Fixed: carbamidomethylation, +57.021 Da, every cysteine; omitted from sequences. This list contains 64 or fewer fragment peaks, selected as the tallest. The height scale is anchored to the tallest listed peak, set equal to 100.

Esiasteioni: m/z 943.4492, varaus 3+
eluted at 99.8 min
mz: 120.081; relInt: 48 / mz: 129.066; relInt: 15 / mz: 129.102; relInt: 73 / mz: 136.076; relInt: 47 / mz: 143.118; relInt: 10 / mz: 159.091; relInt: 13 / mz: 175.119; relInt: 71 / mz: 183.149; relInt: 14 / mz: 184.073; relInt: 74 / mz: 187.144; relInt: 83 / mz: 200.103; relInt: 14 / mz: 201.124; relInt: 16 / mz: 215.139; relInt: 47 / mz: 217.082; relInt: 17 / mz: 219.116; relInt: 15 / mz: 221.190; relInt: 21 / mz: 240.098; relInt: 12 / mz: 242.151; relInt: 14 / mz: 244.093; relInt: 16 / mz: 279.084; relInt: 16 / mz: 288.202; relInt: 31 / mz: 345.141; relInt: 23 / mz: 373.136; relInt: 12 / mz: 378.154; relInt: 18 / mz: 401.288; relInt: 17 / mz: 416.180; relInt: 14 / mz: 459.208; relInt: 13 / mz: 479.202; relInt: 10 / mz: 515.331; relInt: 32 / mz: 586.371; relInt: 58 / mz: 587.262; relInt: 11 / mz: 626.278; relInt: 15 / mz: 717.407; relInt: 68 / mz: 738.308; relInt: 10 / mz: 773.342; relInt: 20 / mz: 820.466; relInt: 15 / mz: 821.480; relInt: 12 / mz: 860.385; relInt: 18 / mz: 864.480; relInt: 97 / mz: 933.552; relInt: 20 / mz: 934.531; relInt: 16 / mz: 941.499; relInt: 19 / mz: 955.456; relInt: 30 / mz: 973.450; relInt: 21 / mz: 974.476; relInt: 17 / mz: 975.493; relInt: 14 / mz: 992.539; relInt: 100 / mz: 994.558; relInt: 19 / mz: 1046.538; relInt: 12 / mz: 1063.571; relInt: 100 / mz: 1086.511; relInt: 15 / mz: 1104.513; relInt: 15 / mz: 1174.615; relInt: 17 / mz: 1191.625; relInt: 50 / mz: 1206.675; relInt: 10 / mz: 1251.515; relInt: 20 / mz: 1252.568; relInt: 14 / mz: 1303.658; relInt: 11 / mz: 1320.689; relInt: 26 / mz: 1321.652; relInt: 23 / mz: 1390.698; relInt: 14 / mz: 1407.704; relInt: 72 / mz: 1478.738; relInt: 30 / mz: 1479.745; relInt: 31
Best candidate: TLEDQWSIMM[Oxidation]VASEQAQFMANLIR, probability 0.90; or TLEDQWSIM[Oxidation]MVASEQAQFMANLIR, probability 0.10
PTMs: oxidation on M10; Formula: C122H194N32O39S3; Share of listed intensity explained: 74%; Cleavages seen: 21 of 23; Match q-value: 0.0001; Taxon: Dicentrarchus labrax; Residues whose order the peaks leave open: T1-L2, E3-D4
Peak identities under the best match:
mz: 120.081; relInt: 48; ion: immonium F / mz: 129.066; relInt: 15; ion: none / mz: 129.102; relInt: 73; ion: none / mz: 136.076; relInt: 47; ion: none / mz: 143.118; relInt: 10; ion: none / mz: 159.091; relInt: 13; ion: immonium W / mz: 175.119; relInt: 71; ion: y1 / mz: 183.149; relInt: 14; ion: none / mz: 184.073; relInt: 74; ion: none / mz: 187.144; relInt: 83; ion: a2 / mz: 200.103; relInt: 14; ion: internal QA / mz: 201.124; relInt: 16; ion: internal SI / mz: 215.139; relInt: 47; ion: b2 / mz: 217.082; relInt: 17; ion: internal SE / mz: 219.116; relInt: 15; ion: none / mz: 221.190; relInt: 21; ion: none / mz: 240.098; relInt: 12; ion: none / mz: 242.151; relInt: 14; ion: none / mz: 244.093; relInt: 16; ion: internal DQ / mz: 279.084; relInt: 16; ion: internal MM[Oxidation] / mz: 288.202; relInt: 31; ion: y2 / mz: 345.141; relInt: 23; ion: internal SEQ / mz: 373.136; relInt: 12; ion: internal EDQ / mz: 378.154; relInt: 18; ion: internal MM[Oxidation]V / mz: 401.288; relInt: 17; ion: y3 / mz: 416.180; relInt: 14; ion: internal ASEQ / mz: 459.208; relInt: 13; ion: b4 / mz: 479.202; relInt: 10; ion: internal SIMM[Oxidation] / mz: 515.331; relInt: 32; ion: y4 / mz: 586.371; relInt: 58; ion: y5 / mz: 587.262; relInt: 11; ion: b5 / mz: 626.278; relInt: 15; ion: none / mz: 717.407; relInt: 68; ion: y6 / mz: 738.308; relInt: 10; ion: none / mz: 773.342; relInt: 20; ion: b6 / mz: 820.466; relInt: 15; ion: none / mz: 821.480; relInt: 12; ion: none / mz: 860.385; relInt: 18; ion: b7 / mz: 864.480; relInt: 97; ion: y7 / mz: 933.552; relInt: 20; ion: none / mz: 934.531; relInt: 16; ion: none / mz: 941.499; relInt: 19; ion: none / mz: 955.456; relInt: 30; ion: b8-H2O / mz: 973.450; relInt: 21; ion: b8 / mz: 974.476; relInt: 17; ion: none / mz: 975.493; relInt: 14; ion: y8-NH3 / mz: 992.539; relInt: 100; ion: y8 / mz: 994.558; relInt: 19; ion: none / mz: 1046.538; relInt: 12; ion: y9-NH3 / mz: 1063.571; relInt: 100; ion: y9 / mz: 1086.511; relInt: 15; ion: b9-H2O / mz: 1104.513; relInt: 15; ion: b9 / mz: 1174.615; relInt: 17; ion: y10-NH3 / mz: 1191.625; relInt: 50; ion: y10 / mz: 1206.675; relInt: 10; ion: none / mz: 1251.515; relInt: 20; ion: b10 / mz: 1252.568; relInt: 14; ion: none / mz: 1303.658; relInt: 11; ion: y11-NH3 / mz: 1320.689; relInt: 26; ion: y11 / mz: 1321.652; relInt: 23; ion: none / mz: 1390.698; relInt: 14; ion: y12-NH3 / mz: 1407.704; relInt: 72; ion: y12 / mz: 1478.738; relInt: 30; ion: y13 / mz: 1479.745; relInt: 31; ion: y13 isotope

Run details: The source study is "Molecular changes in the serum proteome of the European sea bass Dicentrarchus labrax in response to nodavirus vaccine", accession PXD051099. The sample under study is from Dicentrarchus labrax. Experimental condition: material: blood serum. The protein sample was treated with trypsin for digestion. Acquired on Orbitrap Exploris 480.